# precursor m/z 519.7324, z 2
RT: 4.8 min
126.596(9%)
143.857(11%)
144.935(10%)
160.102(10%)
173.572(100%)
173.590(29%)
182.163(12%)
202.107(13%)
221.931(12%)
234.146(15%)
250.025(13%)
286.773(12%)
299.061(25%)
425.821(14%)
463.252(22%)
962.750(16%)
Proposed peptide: EESTEASASK
Reliability: 0.60
Interpreted peaks: 234.15: y2 +SK, 463.25: y5 +ASA

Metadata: Derived from Mus musculus. Conditions of this sample: material: lacrimal gland; strain: BALB/c; health: healthy control; time: 38 weeks of age; extract: urea lysate, S-Trap tryptic digest. Enzyme used for proteolysis: trypsin. The measurements used Orbitrap Fusion ETD as the mass spectrometer and HCD for fragmentation.